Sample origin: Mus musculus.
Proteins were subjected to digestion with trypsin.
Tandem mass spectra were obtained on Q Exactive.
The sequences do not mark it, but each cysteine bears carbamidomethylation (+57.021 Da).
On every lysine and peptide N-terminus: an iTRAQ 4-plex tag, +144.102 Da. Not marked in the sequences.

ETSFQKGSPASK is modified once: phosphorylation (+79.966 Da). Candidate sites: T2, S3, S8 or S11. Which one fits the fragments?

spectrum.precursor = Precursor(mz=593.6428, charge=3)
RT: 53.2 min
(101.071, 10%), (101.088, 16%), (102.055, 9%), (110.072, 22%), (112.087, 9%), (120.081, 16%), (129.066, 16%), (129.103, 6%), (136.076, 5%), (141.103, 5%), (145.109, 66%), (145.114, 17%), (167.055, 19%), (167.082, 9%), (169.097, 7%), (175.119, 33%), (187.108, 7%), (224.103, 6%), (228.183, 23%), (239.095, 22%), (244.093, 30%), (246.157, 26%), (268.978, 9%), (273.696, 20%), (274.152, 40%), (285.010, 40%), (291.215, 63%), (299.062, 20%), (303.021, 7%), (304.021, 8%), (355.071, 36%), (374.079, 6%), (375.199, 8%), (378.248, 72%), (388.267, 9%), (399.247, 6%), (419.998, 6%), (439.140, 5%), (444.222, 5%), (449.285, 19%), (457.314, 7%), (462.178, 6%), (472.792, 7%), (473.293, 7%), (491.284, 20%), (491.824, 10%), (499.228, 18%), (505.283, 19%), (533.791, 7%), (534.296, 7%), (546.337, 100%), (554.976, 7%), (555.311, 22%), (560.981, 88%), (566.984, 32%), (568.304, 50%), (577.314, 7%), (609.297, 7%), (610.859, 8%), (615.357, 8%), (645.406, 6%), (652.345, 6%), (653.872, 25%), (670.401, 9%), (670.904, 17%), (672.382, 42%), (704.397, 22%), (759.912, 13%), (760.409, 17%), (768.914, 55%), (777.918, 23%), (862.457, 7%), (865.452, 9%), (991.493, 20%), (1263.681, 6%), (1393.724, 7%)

ETSFQKGS[Phospho]PASK, modified at S8. y2 at 378.248, y3 at 449.285 and y4 at 546.337 can be explained by S8 but not by S11. There is a fit between b6^2 at 505.283, b7^2 at 533.791 and b4 at 609.297 and S8, and none between b6^2 at 505.283, b7^2 at 533.791 and b4 at 609.297 and S3. Take b2 at 375.199, b6^2 at 505.283 and b7^2 at 533.791: this evidence fits S8 and not T2.

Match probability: 99%
Matched peaks: 101.07 (imm(Q)); 102.06 (imm(E)); 120.08 (imm(F)); 141.10 (internal-PA-28); 145.11 (whole tag); 169.10 (internal-PA); 246.16 (a1); 274.15 (b1); 291.22 (y1); 375.20 (b2); 378.25 (y2); 444.22 (b3-18); 449.29 (y3); 472.79 (y7-98^2); 473.29 (y7-98^2 13C); 505.28 (b6^2); 533.79 (b7^2); 534.30 (b7^2 13C); 546.34 (y4); 560.98 (precursor-98^3); 568.30 (b8-98^2); 609.30 (b4); 615.36 (y5-98); 652.35 (b10-98^2); 653.87 (y10-98^2); 672.38 (y6-98); 704.40 (y11-98^2)